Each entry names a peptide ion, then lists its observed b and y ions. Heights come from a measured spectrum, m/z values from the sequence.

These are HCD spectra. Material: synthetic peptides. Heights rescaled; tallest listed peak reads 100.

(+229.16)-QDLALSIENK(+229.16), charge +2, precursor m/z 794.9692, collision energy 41
358.229;22 [b1] 376.276;25 [y1] 473.256;100 [b2] 490.319;21 [y2]
586.340;39 [b3] 619.361;14 [y3] 657.377;49 [b4] 732.445;7 [y4]
770.461;20 [b5] 819.477;14 [y5] 857.493;15 [b6] 932.561;7 [y6]
970.577;2 [b7] 1003.599;5 [y7] 1099.620;3 [b8] 1116.683;4 [y8]
1213.663;2 [b9] 1231.710;3 [y9]

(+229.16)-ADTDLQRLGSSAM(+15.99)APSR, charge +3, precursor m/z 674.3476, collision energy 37
175.119;29 [y1] 301.207;6 [b1] 359.204;12 [y3] 416.234;29 [b2]
430.241;12 [y4] 515.280;18 [b7^2] 632.309;100 [b4] 687.365;6 [b11^2]
695.367;29 [y13^2] 722.883;18 [b12^2] 745.393;18 [b5] 796.401;12 [b13^2]
803.404;6 [y15^2] 873.452;6 [b6] 879.399;6 [y9]

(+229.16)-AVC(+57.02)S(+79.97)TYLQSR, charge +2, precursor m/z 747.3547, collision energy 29
175.119;64 [y1] 262.151;30 [y2] 301.207;100 [b1] 390.210;36 [y3]
400.276;78 [b2] 503.294;34 [y4] 560.306;29 [b3] 767.405;54 [y6]
991.416;7 [b6] 1104.500;11 [b7] 1232.558;6 [b8]

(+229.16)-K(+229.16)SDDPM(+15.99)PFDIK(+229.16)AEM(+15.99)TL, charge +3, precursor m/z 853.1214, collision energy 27
395.247;14 [b3^2] 452.761;100 [b4^2] 501.287;2 [b5^2] 574.805;15 [b6^2]
696.865;4 [b8^2] 705.381;8 [y10^2] 754.379;7 [b9^2] 789.487;1 [b3]
810.921;1 [b10^2] 827.425;3 [y12^2] 904.514;6 [b4] 937.523;2 [y6]
989.550;1 [b11^2] 1025.068;1 [b12^2] 1050.607;3 [y7] 1089.590;1 [b13^2]
1148.602;3 [b6] 1165.634;2 [y8] 1409.755;3 [y10] 1653.843;3 [y12]

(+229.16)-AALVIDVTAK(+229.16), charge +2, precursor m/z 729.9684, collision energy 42
301.207;65 [b1] 372.244;100 [b2] 376.276;40 [y1] 447.313;25 [y2]
485.328;86 [b3] 548.361;21 [y3] 584.397;45 [b4] 647.429;21 [y4]
697.481;9 [b5] 762.456;12 [y5] 812.508;28 [b6] 875.540;8 [y6]
911.576;5 [b7] 974.608;5 [y7] 1012.624;2 [b8] 1087.692;2 [y8]
1158.729;2 [y9]

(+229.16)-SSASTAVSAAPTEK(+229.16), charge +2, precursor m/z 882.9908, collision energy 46
317.202;83 [b1] 376.276;74 [y1] 404.234;97 [b2] 475.271;83 [b3]
505.318;33 [y2] 516.300;2 [y8^2] 562.303;91 [b4] 606.366;17 [y3]
663.351;100 [b5] 703.419;71 [y4] 734.388;97 [b6] 774.456;15 [y5]
833.457;40 [b7] 845.493;5 [y6] 920.489;32 [b8] 932.525;7 [y7]
991.526;9 [b9] 1031.593;2 [y8] 1062.563;3 [b10] 1102.631;1 [y9]

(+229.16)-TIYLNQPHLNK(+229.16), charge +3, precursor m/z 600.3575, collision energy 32
331.218;8 [b1] 370.734;37 [y4^2] 376.276;27 [y1] 419.261;83 [y5^2]
444.302;21 [b2] 483.290;3 [y6^2] 490.319;93 [y2] 540.312;6 [y7^2]
596.854;4 [y8^2] 598.835;48 [b8^2] 603.403;100 [y3] 607.365;60 [b3]
655.377;12 [b9^2] 678.385;7 [y9^2] 712.398;8 [b10^2] 720.449;48 [b4]
740.462;38 [y4] 834.492;60 [b5] 837.514;68 [y5] 962.551;79 [b6]

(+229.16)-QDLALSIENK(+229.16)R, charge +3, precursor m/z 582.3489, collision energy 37
175.119;48 [y1] 266.692;14 [y2^2] 323.714;57 [y3^2] 358.229;27 [b1]
388.235;7 [y4^2] 444.777;7 [y5^2] 473.256;92 [b2] 488.293;15 [y6^2]
532.377;3 [y2] 544.835;13 [y7^2] 580.353;17 [y8^2] 586.340;48 [b3]
636.896;85 [y9^2] 646.420;10 [y3] 657.377;100 [b4] 694.409;43 [y10^2]
770.461;41 [b5] 775.462;14 [y4] 785.964;51 [b10^2] 857.493;40 [b6]
888.546;9 [y5] 970.577;6 [b7] 975.578;24 [y6] 1088.662;14 [y7]
1099.620;13 [b8] 1159.700;13 [y8] 1213.663;4 [b9] 1272.784;3 [y9]
1387.811;6 [y10]